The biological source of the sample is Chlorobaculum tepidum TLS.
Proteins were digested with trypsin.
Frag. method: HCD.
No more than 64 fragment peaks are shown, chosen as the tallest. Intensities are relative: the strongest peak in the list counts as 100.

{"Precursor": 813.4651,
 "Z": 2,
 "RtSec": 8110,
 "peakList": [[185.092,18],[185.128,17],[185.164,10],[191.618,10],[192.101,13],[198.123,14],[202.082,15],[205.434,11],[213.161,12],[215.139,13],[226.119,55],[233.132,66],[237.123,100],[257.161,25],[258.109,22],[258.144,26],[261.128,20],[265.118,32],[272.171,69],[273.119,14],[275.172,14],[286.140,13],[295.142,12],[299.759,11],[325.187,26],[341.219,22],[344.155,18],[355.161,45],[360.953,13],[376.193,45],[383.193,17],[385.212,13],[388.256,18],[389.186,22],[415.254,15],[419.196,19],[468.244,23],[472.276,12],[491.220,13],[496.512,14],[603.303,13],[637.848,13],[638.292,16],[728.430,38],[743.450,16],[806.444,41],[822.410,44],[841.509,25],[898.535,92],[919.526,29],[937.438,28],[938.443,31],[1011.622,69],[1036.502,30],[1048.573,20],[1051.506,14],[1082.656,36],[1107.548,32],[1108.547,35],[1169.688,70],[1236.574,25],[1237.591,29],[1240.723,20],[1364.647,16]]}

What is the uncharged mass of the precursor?
Neutral mass = 2 × (m/z − 1.00728) = 1624.916 Da.

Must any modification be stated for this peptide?
Negative.

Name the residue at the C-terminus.
R (arginine).

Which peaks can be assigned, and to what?
272.17 y2 +PR, 728.43 y6, 841.51 y7 +I, 898.54 y8 +G, 1011.62 y9 +L, 1082.66 y10 +A, 1169.69 y11 +S, 1240.72 y12 +A, 185.13 b2 +IA, 273.12 int. ASN, 344.16 int. ASNA

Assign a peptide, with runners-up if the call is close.
- IASNASALGITIIEPR | 99%
Apparently also in the isolation window: M(ox)LQEAVDALFDNSR/2 at m/z 812.88, with 261.13 b2, 376.19 y3, 389.19 b3, 491.22 y4, 638.29 y5, 822.41 y7, 937.44 y8, 1036.50 y9, 1107.55 y10, 1364.65 y12